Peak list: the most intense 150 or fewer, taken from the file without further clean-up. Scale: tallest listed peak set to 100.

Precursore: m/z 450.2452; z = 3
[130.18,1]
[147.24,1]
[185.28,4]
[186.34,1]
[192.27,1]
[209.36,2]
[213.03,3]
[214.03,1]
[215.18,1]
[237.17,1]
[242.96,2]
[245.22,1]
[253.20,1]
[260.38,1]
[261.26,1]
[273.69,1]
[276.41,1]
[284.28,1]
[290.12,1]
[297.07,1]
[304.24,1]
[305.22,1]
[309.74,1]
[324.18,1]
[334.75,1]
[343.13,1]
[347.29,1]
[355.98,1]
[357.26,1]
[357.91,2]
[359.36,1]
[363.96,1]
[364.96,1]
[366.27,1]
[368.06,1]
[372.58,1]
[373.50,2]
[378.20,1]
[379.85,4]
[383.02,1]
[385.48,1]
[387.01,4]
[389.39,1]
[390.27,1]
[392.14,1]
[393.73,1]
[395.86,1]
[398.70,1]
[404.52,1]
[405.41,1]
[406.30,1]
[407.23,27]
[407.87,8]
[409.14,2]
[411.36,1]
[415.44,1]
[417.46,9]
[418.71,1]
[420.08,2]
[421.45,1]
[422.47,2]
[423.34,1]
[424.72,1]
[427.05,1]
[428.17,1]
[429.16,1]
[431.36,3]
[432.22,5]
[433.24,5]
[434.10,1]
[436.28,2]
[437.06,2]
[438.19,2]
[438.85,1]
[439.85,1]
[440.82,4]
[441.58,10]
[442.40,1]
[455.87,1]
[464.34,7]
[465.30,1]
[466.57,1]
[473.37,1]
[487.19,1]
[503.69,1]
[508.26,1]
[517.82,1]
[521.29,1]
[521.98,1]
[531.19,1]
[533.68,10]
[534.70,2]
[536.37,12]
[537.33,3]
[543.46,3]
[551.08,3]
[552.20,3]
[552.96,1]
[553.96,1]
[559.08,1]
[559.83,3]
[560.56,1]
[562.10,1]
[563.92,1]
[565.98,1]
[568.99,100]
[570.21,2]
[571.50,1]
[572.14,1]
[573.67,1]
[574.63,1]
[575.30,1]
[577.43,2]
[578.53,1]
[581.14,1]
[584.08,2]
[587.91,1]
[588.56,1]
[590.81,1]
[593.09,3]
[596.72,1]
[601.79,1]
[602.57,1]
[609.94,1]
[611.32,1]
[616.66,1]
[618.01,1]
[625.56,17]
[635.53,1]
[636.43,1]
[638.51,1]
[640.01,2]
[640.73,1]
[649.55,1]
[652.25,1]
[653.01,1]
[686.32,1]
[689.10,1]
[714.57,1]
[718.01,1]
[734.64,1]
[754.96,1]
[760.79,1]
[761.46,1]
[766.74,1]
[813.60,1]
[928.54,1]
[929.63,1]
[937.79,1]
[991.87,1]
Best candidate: VLAHDVHETTVK - high
Elemental formula: C59H97N17O19
Calculated monoisotopic mass: 1347.7147 Da
Intensity explained: 59%
Cleavages seen: 5 of 11
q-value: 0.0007
Observed mass: 1347.714 Da
Specificity: one end was not made by the enzyme
Order taken from the database: H4-D5, V6-H7, E8-K12
Fragment matches:
ion	m/z
y5	577.43
y7^2+	407.23
y9^2+	533.68
y10^2+	568.99
y10^3+	379.85
y11^2+	625.56
y11^3+	417.46
b2	213.03
b5	536.37
b7^2+	387.01
y4-NH3	431.36
y10-H2O^2+	559.83
b10-H2O^2+	543.46
b11-H2O^2+	593.09
a2	185.28
b5 13C	537.33
y5 13C	578.53

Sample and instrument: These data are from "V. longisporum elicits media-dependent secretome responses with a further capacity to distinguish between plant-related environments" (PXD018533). organism=Verticillium longisporum. The sample: strain: Vl43; material: culture supernatant (exoproteome); medium: simulated xylem medium; time: 4 days in test medium after 4 days pre-culture. Peptides were produced with trypsin as the protease. Instrument: LTQ Orbitrap Velos (fragmentation by CID). Expect fragment mass errors of up to 0.5 m/z.